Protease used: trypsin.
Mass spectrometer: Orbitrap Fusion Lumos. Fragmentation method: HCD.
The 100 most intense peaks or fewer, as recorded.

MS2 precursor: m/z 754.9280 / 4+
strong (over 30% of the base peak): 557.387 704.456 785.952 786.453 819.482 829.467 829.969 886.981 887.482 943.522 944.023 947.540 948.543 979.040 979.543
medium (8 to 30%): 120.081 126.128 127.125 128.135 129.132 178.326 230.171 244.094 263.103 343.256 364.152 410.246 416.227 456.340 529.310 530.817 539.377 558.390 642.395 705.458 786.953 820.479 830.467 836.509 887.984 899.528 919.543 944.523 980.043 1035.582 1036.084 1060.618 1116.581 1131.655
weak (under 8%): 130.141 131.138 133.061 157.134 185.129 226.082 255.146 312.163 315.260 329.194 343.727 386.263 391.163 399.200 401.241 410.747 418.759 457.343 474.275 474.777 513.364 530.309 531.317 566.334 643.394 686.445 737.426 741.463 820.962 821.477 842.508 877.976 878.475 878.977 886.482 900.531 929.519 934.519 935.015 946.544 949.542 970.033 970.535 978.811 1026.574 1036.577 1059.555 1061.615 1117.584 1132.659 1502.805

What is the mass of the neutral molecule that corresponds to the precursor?
Taking the proton mass 1.00728 off the m/z and then multiplying by 4 gives 3015.683 Da.

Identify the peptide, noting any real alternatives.
(tmt)-ILTFDQLALDSPK(tmt)GC(cam)GTVLLSGPR
Certainty: firm
Close rivals: none

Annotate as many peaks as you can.
120.081 imm(F), 126.128 reporter ion, 127.125 reporter ion, 128.135 reporter ion, 129.132 reporter ion, 130.141 reporter ion, 131.138 reporter ion, 157.134 int(LA-CO), 185.129 int(LA), 230.171 tag ion, 244.094 int(DQ), 255.146 y2-NH3, 263.103 int(FD), 312.163 y3-NH3, 315.260 a1, 329.194 y3, 343.256 b1, 364.152 int(TFD), 391.163 int(FDQ), 399.200 y4-NH3, 416.227 y4, 456.340 b2, 457.343 b2 isotope, 529.310 y5, 530.309 y5 isotope, 539.377 b3-H2O, 557.387 b3, 558.390 b3 isotope, 642.395 y6, 643.394 y6 isotope, 686.445 b4-H2O, 704.456 b4, 705.458 b4 isotope, 737.426 y12++, 741.463 y7, 785.952 y13++, 786.453 y13++ isotope, 786.953 y13++ 2nd isotope, 819.482 b5, 820.479 b5 isotope, 820.962 y14-NH3++, 821.477 b5 2nd isotope, 829.467 y14++, 829.969 y14++ isotope, 830.467 y14++ 2nd isotope, 842.508 y8, 877.976 y15-H2O++, 878.475 y15-H2O++ isotope, 878.977 y15-H2O++ 2nd isotope, 886.981 y15++, 887.482 y15++ isotope, 887.984 y15++ 2nd isotope, 899.528 y9, 900.531 y9 isotope, 919.543 a6, 929.519 b6-H2O, 934.519 y16-H2O++, 935.015 y16-H2O++ isotope, 943.522 y16++, 944.023 y16++ isotope, 944.523 y16++ 2nd isotope, 947.540 b6, 948.543 b6 isotope, 949.542 b6 2nd isotope, 970.033 y17-H2O++, 970.535 y17-H2O++ isotope, 979.040 y17++, 979.543 y17++ isotope, 980.043 y17++ 2nd isotope, 1026.574 y18-H2O++, 1035.582 y18++, 1036.084 y18++ isotope, 1036.577 y18++ 2nd isotope, 1059.555 y10, 1060.618 b7, 1061.615 b7 isotope, 1116.581 y11, 1117.584 y11 isotope, 1131.655 b8, 1132.659 b8 isotope

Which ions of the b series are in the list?
b1, b2, b3, b4, b5, b6, b7 and b8.

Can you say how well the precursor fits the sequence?
Computed m/z 754.9281, giving -0.1 ppm error.

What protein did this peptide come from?
Large ribosomal subunit protein eL18 (RPL18, Q07020), residues 120 to 143.

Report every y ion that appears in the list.
y3, y4, y5, y6, y7, y8, y9, y10, y11, y12, y13, y14, y15, y16, y17 and y18.